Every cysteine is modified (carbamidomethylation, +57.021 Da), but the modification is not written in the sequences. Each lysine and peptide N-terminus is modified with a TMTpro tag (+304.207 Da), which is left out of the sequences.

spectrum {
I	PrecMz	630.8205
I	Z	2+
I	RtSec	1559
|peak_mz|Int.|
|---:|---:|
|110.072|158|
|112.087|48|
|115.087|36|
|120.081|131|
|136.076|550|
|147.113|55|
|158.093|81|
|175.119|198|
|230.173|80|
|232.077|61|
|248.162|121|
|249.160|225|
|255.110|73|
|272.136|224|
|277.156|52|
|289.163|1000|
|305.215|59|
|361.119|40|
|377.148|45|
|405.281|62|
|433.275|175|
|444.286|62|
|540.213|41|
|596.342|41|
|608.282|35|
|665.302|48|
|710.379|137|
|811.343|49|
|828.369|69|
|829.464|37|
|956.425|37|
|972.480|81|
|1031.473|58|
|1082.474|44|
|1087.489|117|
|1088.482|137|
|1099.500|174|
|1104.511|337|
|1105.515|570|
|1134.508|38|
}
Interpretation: QYGGFDNR
Match probability: 0.99
Calculated monoisotopic mass: 1259.6219 Da
Precursor mass error: +3.6 ppm
Explained intensity: 54%
Bond coverage: 6 of 7
Organism: Mus musculus
Measured neutral mass: 1259.626 Da
Order taken from the database: F5-D6
Interpreted peaks:
  112.087 immonium R-NH3
  120.081 immonium F
  136.076 immonium Y
  158.093 y1-NH3
  175.119 y1
  272.136 y2-NH3
  289.163 y2
  305.215 cleaved tag
  377.148 internal FDN
  405.281 a1
  433.275 b1
  596.342 b2
  608.282 y5
  665.302 y6
  710.379 b4
  811.343 y7-NH3
  828.369 y7
  972.480 b6

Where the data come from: Organism of origin: Mus musculus. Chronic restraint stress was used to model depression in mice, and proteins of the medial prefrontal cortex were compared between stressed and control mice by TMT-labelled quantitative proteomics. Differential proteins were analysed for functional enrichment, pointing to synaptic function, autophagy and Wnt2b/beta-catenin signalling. Recorded for this sample: material: medial prefrontal cortex. The digesting enzyme was trypsin. These spectra were measured on Orbitrap Fusion Lumos.